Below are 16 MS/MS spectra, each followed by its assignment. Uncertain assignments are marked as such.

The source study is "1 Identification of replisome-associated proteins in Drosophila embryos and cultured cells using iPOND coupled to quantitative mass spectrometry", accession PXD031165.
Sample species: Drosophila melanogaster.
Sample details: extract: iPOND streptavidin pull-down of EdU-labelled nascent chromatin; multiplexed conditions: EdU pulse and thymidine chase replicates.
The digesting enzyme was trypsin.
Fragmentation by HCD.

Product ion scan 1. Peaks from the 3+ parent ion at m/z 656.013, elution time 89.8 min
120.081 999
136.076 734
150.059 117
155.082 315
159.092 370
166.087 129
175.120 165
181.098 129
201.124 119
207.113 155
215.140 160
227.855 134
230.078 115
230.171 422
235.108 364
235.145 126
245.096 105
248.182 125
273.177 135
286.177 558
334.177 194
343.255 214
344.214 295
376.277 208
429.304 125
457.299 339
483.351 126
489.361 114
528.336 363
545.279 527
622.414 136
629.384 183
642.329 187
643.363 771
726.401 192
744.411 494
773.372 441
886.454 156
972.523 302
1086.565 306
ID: [+229.1629]-NLADTLDNIAYVM[+15.9949]PGL as its M+1 isotope (prob. 0.98)
Fragment ions: {"136.076": "imm(Y)", "155.082": "int(PG)", "207.113": "int(AY-28)", "215.140": "int(TL)", "230.078": "int(DN)", "230.171": "cleaved tag", "235.108": "int(AY)", "245.096": "int(M[+15.9949]P)", "286.177": "y3", "334.177": "int(AYV)", "344.214": "b1", "429.304": "a2", "457.299": "b2", "528.336": "b3", "643.363": "b4", "726.401": "b5-18", "744.411": "b5", "972.523": "b7", "1086.565": "b8"}

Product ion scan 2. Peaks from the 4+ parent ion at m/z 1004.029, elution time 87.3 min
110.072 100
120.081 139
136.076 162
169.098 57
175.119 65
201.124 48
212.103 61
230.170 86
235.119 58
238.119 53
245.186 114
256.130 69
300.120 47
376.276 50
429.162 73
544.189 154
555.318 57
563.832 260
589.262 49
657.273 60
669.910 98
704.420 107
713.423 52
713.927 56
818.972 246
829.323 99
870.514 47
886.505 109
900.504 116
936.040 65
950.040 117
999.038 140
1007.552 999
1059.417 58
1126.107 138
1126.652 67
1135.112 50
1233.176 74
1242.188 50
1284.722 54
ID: [+229.1629]-RRELAGVDLVSPNYVDPASITLPSDEDLGDTEIII as its M+1 isotope (prob. 0.90)
Fragment ions: {"136.076": "imm(Y)", "169.098": "int(PA)", "201.124": "int(SI)", "212.103": "int(PN)", "230.170": "cleaved tag", "238.119": "int(PAS-18)", "245.186": "y2", "256.130": "int(PAS)", "300.120": "int(PSD)", "429.162": "int(PSDE)", "544.189": "int(PSDED)", "555.318": "b8-17^2", "563.832": "b8^2", "589.262": "int(PNYVD)", "657.273": "int(PSDEDL)", "669.910": "b10^2", "704.420": "b11-18^2", "713.423": "b11^2", "713.927": "b11^2 iso1", "818.972": "b13^2", "900.504": "b14^2", "950.040": "b15^2", "999.038": "b16-17^2", "1007.552": "b16^2", "1126.107": "b19-18^2", "1126.652": "b8", "1135.112": "b19^2", "1233.176": "b21-18^2", "1242.188": "b21^2"}

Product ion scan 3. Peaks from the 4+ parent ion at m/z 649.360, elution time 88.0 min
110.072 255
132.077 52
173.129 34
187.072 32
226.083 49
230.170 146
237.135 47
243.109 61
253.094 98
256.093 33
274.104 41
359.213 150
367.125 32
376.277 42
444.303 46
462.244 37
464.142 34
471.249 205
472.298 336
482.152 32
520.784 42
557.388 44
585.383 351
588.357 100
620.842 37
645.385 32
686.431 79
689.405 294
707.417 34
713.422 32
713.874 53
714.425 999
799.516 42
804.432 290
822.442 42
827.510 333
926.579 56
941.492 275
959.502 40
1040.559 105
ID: no peptide assigned

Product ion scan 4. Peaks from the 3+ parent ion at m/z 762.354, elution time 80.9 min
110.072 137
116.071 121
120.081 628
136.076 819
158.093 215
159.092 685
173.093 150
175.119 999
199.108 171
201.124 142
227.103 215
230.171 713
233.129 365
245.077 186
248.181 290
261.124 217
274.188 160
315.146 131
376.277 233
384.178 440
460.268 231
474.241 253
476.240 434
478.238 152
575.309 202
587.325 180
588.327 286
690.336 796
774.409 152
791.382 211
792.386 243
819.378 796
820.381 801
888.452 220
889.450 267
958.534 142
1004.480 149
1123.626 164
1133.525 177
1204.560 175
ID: [+229.1629]-MDVDEPYAEDNWQWVR as its M+3 isotope (prob. 0.99)
Fragment ions: {"136.076": "imm(Y)", "158.093": "y1-17", "159.092": "imm(W)", "175.119": "y1", "199.108": "int(EP-28)", "227.103": "int(EP)", "230.171": "cleaved tag", "233.129": "int(PY-28)", "245.077": "int(DE)", "261.124": "int(PY)", "274.188": "y2", "315.146": "int(WQ)", "460.268": "y3", "476.240": "b2", "575.309": "b3", "588.327": "y4", "690.336": "b4", "774.409": "y5", "791.382": "a5", "792.386": "a5 iso1", "819.378": "b5", "820.381": "b5 iso1", "888.452": "y6", "889.450": "y6 iso1"}

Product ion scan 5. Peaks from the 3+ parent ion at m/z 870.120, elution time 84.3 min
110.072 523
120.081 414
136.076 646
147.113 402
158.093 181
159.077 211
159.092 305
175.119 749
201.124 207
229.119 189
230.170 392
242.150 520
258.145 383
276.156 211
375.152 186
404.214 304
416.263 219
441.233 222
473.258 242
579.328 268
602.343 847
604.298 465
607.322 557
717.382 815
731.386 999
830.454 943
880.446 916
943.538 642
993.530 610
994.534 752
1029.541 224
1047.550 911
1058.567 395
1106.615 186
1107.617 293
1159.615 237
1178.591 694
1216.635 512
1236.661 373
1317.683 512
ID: LQVEHPITEMITGTDLVEWQIR (prob. 0.99)
Fragment ions: {"110.072": "imm(H)", "158.093": "y1-17", "159.077": "int(TG)", "159.092": "imm(W)", "175.119": "y1", "201.124": "int(VE-28)", "229.119": "int(VE)", "242.150": "b2", "375.152": "int(TGTD)", "416.263": "y3", "441.233": "int(PITE)", "579.328": "a5", "602.343": "y4", "607.322": "b5", "731.386": "y5", "830.454": "y6", "943.538": "y7", "1029.541": "b9-18", "1047.550": "b9", "1058.567": "y8", "1159.615": "y9", "1178.591": "b10", "1216.635": "y10", "1317.683": "y11"}

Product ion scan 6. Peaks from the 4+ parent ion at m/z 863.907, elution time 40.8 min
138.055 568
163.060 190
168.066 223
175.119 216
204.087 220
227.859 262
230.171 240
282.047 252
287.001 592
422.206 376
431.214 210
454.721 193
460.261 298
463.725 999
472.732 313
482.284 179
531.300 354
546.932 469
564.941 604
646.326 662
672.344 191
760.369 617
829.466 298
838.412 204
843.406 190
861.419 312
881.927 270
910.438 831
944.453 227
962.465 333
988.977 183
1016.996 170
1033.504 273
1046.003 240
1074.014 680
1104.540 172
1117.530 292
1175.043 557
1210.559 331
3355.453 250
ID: [+229.1629]-TEADNTTAAN[+0.9840]SGGGGVGSGTSSGGGASANGTATPARR (prob. 0.90)
Fragment ions: {"175.119": "y1", "230.171": "cleaved tag", "460.261": "b2", "482.284": "y4-17", "531.300": "b3", "646.326": "b4", "672.344": "y15^2", "760.369": "b5", "829.466": "y8", "838.412": "y19^2", "843.406": "b6-18", "861.419": "b6", "881.927": "y20^2", "910.438": "y21^2", "944.453": "b7-18", "962.465": "b7", "1016.996": "y24^2", "1033.504": "b8", "1074.014": "y26^2", "1104.540": "b9", "1117.530": "y27^2", "1175.043": "y28^2", "1210.559": "y29^2"}

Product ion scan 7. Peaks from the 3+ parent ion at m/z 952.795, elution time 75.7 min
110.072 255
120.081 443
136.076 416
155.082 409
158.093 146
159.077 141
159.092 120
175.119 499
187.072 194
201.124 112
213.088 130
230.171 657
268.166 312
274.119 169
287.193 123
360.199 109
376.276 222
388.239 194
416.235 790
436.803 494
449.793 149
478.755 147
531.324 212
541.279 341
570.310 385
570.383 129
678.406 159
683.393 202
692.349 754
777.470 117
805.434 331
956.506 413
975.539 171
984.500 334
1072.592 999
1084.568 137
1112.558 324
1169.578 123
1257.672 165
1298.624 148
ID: [+229.1629]-GEPGLD[-18.0106]GFQGEEGDGGAPGLIGFQGQR (prob. 0.85) or something unlisted (prob. 0.15)
Fragment ions: {"120.081": "imm(F)", "155.082": "int(PG)", "158.093": "y1-17", "159.077": "int(GE-28)", "175.119": "y1", "187.072": "int(GE)", "230.171": "cleaved tag", "268.166": "int(PGL)", "287.193": "b1", "360.199": "y3", "388.239": "a2", "416.235": "b2", "570.310": "b4", "683.393": "b5", "692.349": "y6", "805.434": "y7", "956.506": "a8", "975.539": "y9", "984.500": "b8", "1072.592": "y10", "1084.568": "a9", "1112.558": "b9", "1169.578": "b10", "1257.672": "y13", "1298.624": "b11"}

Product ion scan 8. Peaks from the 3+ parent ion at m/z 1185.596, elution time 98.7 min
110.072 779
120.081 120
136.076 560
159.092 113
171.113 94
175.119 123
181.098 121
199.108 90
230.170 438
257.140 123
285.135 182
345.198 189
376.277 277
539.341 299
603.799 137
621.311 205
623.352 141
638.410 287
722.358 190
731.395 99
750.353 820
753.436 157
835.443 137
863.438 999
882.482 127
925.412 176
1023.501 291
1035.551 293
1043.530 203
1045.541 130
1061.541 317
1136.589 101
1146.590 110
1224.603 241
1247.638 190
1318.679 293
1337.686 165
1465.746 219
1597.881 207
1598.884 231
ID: [+229.1629]-DFEELPTYITDGLEVHFATTYEDVYK[+229.1629] as its M+1 isotope (prob. 0.99)
Fragment ions: {"110.072": "imm(H)", "120.081": "imm(F)", "136.076": "imm(Y)", "171.113": "int(GL)", "181.098": "int(PT-18)", "199.108": "int(PT)", "230.170": "cleaved tag", "257.140": "int(HF-28)", "285.135": "int(HF)", "345.198": "b1", "376.277": "y1", "539.341": "y2", "621.311": "b3", "638.410": "y3", "722.358": "a4", "750.353": "b4", "753.436": "y4", "835.443": "a5", "863.438": "b5", "882.482": "y5", "1043.530": "b7-18", "1045.541": "y6", "1061.541": "b7", "1146.590": "y7", "1224.603": "b8", "1247.638": "y8", "1318.679": "y9", "1337.686": "b9", "1465.746": "y10"}

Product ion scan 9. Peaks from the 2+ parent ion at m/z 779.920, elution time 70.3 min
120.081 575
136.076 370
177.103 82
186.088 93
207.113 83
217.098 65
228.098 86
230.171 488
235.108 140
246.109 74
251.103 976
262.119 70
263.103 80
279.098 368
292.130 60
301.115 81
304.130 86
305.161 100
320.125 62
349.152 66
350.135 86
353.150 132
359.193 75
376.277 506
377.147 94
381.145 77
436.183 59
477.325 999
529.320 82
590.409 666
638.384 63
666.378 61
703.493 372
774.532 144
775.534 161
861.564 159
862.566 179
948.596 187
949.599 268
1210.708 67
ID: DYAGGFSSALITK[+229.1629] (prob. 0.99)
Fragment ions: {"120.081": "imm(F)", "136.076": "imm(Y)", "186.088": "int(AGG)", "207.113": "int(YA-28)", "228.098": "int(SSA-18)", "230.171": "cleaved tag", "235.108": "int(YA)", "246.109": "int(SSA)", "251.103": "a2", "262.119": "int(GGF)", "279.098": "b2", "292.130": "int(YAG)", "349.152": "int(YAGG)", "350.135": "b3", "359.193": "int(SSAL)", "376.277": "y1", "477.325": "y2", "590.409": "y3", "703.493": "y4", "774.532": "y5", "861.564": "y6", "948.596": "y7"}

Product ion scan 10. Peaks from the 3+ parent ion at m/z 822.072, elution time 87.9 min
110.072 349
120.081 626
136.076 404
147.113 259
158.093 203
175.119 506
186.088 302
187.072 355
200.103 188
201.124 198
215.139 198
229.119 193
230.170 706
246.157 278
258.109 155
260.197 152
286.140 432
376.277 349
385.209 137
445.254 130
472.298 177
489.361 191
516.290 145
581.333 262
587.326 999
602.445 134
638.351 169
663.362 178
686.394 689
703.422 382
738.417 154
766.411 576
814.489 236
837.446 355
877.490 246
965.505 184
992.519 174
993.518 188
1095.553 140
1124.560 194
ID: [+229.1629]-FGFGQAQEMVM[+15.9949]DLTFAQAAR as its M+1 isotope (prob. 0.55) or [+229.1629]-FGFGQAQEM[+15.9949]VMDLTFAQAAR as its M+1 isotope (prob. 0.40)
Fragment ions for the first candidate: {"120.081": "imm(F)", "158.093": "y1-17", "175.119": "y1", "230.170": "cleaved tag", "246.157": "y2", "445.254": "y4", "516.290": "y5", "581.333": "b3", "638.351": "b4", "663.362": "y6", "738.417": "a5", "766.411": "b5", "837.446": "b6", "877.490": "y8", "965.505": "b7", "992.519": "y9", "993.518": "y9 iso1"}

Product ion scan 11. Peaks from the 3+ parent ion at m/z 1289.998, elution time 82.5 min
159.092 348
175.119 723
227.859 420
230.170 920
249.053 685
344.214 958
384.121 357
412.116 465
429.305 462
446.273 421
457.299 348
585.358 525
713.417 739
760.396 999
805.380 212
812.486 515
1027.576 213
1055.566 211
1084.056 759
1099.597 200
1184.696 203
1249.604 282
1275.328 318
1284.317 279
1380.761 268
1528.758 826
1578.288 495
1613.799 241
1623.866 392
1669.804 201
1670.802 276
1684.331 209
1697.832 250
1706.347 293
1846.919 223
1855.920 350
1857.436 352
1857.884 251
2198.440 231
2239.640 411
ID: [+229.1629]-NIQQVGGTLTTWGDRELVGYTVTTTADNAETGLR as its M+1 isotope (prob. 0.90)
Fragment ions: {"159.092": "imm(W)", "175.119": "y1", "230.170": "cleaved tag", "344.214": "b1", "429.305": "a2", "446.273": "y4", "457.299": "b2", "585.358": "b3", "713.417": "b4", "760.396": "y7", "812.486": "b5", "1027.576": "b8", "1084.056": "y20^2", "1099.597": "b18^2", "1249.604": "y12", "1669.804": "y16", "1670.802": "y16 iso1"}

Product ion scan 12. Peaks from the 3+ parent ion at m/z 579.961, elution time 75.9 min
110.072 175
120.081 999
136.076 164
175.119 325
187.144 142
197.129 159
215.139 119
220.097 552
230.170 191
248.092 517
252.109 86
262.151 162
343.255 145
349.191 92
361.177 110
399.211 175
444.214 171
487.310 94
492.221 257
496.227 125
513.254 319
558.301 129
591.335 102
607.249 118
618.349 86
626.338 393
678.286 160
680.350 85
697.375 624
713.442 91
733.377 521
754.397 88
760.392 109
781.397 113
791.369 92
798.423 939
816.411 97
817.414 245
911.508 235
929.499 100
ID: [+229.1629]-LSGMDITLADYD[-18.0106]GR (prob. 0.85) or something unlisted (prob. 0.15)
Fragment ions: {"136.076": "imm(Y)", "175.119": "y1", "230.170": "cleaved tag", "343.255": "b1", "487.310": "b3", "492.221": "y4", "607.249": "y5", "618.349": "b4", "678.286": "y6", "733.377": "b5", "791.369": "y7", "929.499": "b7-18"}

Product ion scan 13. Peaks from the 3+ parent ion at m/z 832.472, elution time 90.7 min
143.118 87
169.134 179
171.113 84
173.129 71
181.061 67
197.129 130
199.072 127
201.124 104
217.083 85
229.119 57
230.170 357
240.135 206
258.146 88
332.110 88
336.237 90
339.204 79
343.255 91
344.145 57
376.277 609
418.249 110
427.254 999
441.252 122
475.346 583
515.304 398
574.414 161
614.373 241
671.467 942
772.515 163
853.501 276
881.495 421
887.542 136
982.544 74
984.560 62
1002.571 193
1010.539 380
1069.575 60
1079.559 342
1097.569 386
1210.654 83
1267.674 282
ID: [+229.1629]-IGDVD[-18.0106]GIESLGLLDDTPVVK[+229.1629] (prob. 0.85) or something unlisted (prob. 0.15)
Fragment ions: {"143.118": "int(GI-28)", "169.134": "int(PV-28)", "171.113": "int(GI)", "173.129": "int(SL-28)", "197.129": "int(PV)", "199.072": "int(ES-18)", "201.124": "int(SL)", "217.083": "int(ES)", "229.119": "int(LD)", "230.170": "cleaved tag", "240.135": "int(SLG-18)", "258.146": "int(SLG)", "332.110": "int(DDT)", "336.237": "y4^2", "343.255": "b1", "344.145": "int(LDD)", "376.277": "y1", "475.346": "y2", "515.304": "b3", "574.414": "y3", "614.373": "b4", "671.467": "y4", "772.515": "y5", "853.501": "a7", "881.495": "b7", "887.542": "y6", "982.544": "y17-17^2", "984.560": "y7-18", "1002.571": "y7", "1010.539": "b8", "1069.575": "a9", "1079.559": "b9-18", "1097.569": "b9", "1210.654": "b10", "1267.674": "b11"}

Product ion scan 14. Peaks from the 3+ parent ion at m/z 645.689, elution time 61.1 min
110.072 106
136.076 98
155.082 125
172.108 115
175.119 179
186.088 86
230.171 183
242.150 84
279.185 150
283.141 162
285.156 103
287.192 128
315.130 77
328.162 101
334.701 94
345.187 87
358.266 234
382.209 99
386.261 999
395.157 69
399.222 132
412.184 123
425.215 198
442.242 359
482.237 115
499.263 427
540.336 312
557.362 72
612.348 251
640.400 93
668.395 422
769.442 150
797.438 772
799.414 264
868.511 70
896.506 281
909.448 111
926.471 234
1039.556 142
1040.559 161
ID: [+229.1629]-GVPGQEVIQGEIGPP[+15.9949]GR (prob. 0.75) or something unlisted (prob. 0.25)
Fragment ions: {"155.082": "int(PG)", "175.119": "y1", "186.088": "int(GQ)", "230.171": "cleaved tag", "242.150": "int(IQ)", "283.141": "int(PGQ)", "287.192": "b1", "315.130": "int(GQE)", "328.162": "y3-17", "345.187": "y3", "358.266": "a2", "382.209": "int(VPGQ)", "386.261": "b2", "412.184": "int(PGQE)", "425.215": "y4-17", "442.242": "y4", "482.237": "y5-17", "499.263": "y5", "540.336": "b4", "612.348": "y6", "640.400": "a5", "668.395": "b5", "769.442": "a6", "797.438": "b6", "868.511": "a7", "896.506": "b7", "909.448": "y9-17", "926.471": "y9", "1039.556": "y10", "1040.559": "y10 iso1"}

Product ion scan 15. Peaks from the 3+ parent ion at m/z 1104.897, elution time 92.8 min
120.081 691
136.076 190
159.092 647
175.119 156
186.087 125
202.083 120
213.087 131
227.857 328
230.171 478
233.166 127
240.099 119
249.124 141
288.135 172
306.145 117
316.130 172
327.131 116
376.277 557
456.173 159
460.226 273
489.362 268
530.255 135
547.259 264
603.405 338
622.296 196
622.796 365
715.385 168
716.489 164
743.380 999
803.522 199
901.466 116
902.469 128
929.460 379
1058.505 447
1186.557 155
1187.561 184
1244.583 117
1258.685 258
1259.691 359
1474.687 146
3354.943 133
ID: [+229.1629]-DDSPVWEQGFTFLVSNPDNESLNIK[+229.1629] as its M+3 isotope (prob. 0.98)
Fragment ions: {"120.081": "imm(F)", "159.092": "imm(W)", "186.087": "int(QG)", "202.083": "int(SN)", "213.087": "int(PD)", "230.171": "cleaved tag", "249.124": "int(FT)", "288.135": "int(WE-28)", "306.145": "int(GFT)", "316.130": "int(WE)", "327.131": "int(NPD)", "376.277": "y1", "456.173": "int(PDNE)", "460.226": "b2", "489.362": "y2", "547.259": "b3", "603.405": "y3", "715.385": "a5", "716.489": "y4", "743.380": "b5", "803.522": "y5", "901.466": "a6", "902.469": "a6 iso1", "929.460": "b6", "1058.505": "b7", "1186.557": "b8", "1187.561": "b8 iso1", "1258.685": "y9", "1259.691": "y9 iso1"}

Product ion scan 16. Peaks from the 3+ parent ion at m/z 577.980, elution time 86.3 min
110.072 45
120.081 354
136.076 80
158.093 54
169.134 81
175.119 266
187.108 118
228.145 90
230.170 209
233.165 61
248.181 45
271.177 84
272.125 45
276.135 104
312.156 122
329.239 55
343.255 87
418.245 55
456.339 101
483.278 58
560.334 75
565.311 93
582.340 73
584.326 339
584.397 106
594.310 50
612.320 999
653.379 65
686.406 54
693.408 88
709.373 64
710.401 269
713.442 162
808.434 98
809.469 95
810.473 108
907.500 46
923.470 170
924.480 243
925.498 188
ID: [+229.1629]-VN[-17.0265]GEPVDVGAFFIR (prob. 0.75) or something unlisted (prob. 0.25)
Fragment ions: {"120.081": "imm(F)", "158.093": "y1-17", "175.119": "y1", "230.170": "cleaved tag", "271.177": "y2-17", "272.125": "int(DVG)", "276.135": "int(GAF)", "312.156": "int(PVD)", "329.239": "b1", "418.245": "y3-17", "483.278": "b3", "565.311": "y4-17", "582.340": "y4", "584.326": "a4", "594.310": "b4-18", "612.320": "b4", "653.379": "y5", "709.373": "b5", "710.401": "y6", "808.434": "b6", "809.469": "y7", "923.470": "b7"}